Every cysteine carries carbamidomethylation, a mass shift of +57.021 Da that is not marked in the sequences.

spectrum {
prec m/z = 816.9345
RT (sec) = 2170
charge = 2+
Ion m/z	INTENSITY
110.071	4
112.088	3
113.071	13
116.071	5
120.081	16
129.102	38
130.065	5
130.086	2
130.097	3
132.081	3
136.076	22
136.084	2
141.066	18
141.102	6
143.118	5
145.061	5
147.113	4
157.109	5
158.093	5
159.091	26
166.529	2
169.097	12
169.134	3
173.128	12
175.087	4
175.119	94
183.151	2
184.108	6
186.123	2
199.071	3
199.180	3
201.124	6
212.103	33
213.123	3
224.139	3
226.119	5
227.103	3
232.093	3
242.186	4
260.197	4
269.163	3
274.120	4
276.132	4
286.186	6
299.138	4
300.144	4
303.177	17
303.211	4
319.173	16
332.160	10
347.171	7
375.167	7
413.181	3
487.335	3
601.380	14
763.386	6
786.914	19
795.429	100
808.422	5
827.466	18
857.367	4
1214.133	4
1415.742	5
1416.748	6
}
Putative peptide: [+43.0058]-PAYFQRPENALKR
Match probability: 0.90
Modifications: carbamylation on the N-terminus
Elemental formula: C73H113N23O20
Calculated mass: 1631.8532 Da
Error: +0.7 ppm
Intensity explained: 43%
Backbone bonds with an ion: 8 of 12
Precursor neutral mass: 1631.854 Da
Order taken from the database: F4-R6, P7-E8, A10-L11
Peak identities: {"Imm-R-NH3": 112.088, "a1": 113.071, "Imm-F": 120.081, "Imm-Y": 136.076, "b1": 141.066, "y1-H2O": 157.109, "y1-NH3": 158.093, "y1": 175.119, "a2": 184.108, "b2": 212.103, "internal PE": 227.103, "internal LK": 242.186, "internal FQ": 276.132, "y2-NH3": 286.186, "y2": 303.211, "a3": 347.171, "b3": 375.167, "y4": 487.335, "y5": 601.380, "prec-NH3++": 808.422, "y7": 827.466}

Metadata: The biological source of the sample is Homo sapiens. Recorded for this sample: strain: HEK293T; material: cells; treatment: RAD52-FLAG bait; extract: anti-FLAG immunoprecipitation. Cleaved with trypsin. How were the spectra acquired? On Q Exactive, using HCD.